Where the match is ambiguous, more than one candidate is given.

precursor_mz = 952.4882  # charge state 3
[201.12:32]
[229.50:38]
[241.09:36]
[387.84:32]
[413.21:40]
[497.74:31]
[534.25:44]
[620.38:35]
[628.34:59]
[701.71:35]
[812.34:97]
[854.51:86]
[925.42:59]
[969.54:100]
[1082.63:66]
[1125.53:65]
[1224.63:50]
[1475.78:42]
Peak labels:
y5 534.25
y7 812.34
y8 925.42
y10 1125.53
y11 1224.63
b5 628.34
b7 854.51
b8 969.54
b9 1082.63
internal-SL 201.12
Candidates:
1) RTELQLIDITEDGFVSLLYDNGDTK, probability 0.90
Molecular formula: C125H199N31O45
Calculated monoisotopic mass: 2854.4236 Da
Explained intensity: 69%
Backbone bonds with an ion: 9 of 24
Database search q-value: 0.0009
Measured neutral mass: 2854.443 Da
Order not shown by the fragments: R1-Q5, T10-F14, S16-L17, Y19-D20, N21-K25

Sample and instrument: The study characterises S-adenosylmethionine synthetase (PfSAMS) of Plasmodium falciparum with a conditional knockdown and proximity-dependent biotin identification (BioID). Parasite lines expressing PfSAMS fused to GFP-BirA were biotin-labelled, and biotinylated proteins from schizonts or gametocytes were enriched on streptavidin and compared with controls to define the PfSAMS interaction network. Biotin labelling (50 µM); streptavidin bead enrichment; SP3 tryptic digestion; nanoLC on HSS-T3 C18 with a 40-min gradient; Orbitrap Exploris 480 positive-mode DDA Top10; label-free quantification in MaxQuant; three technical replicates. Conditions of this sample: organism: Plasmodium falciparum; strain: NF54; extract: streptavidin pull-down of biotinylated proteins; method: nanoLC-MS/MS Orbitrap Exploris 480 DDA positive mode. The digestion used trypsin. The data were collected using HCD fragmentation.